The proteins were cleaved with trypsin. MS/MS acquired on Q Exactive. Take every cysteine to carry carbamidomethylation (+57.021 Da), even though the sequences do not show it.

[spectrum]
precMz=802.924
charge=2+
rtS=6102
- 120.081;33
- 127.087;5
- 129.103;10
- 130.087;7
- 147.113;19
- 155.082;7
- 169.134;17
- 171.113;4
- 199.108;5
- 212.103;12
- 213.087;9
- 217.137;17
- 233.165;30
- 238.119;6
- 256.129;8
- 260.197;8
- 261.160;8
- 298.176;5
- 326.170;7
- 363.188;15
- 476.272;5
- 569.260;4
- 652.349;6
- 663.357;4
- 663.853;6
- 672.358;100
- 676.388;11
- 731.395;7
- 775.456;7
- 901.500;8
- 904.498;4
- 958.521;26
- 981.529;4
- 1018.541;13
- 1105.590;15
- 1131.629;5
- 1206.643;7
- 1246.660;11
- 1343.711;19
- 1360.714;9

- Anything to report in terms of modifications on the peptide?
  No, nothing to report.

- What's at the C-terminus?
  Residue: lysine (K).

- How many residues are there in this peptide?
  15 residues in total.

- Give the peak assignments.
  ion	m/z
y1	147.113
y2	260.197
y6	731.395
y8	901.500
y9	958.521
y10	1105.590
y11	1206.643
y12^2	652.349
y13	1360.714
y1-H2O	129.103
y1-NH3	130.087
a2	217.137
internal GP-CO	127.087
internal GP	155.082
internal GI	171.113
internal PT	199.108
internal GPT-H2O	238.119
internal GPT	256.129
Imm-F	120.081

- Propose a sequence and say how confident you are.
  LMGPTFGGINLEDIK 0.99

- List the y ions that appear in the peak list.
  y1, y2, y6, y8, y9, y10, y11, y12 and y13.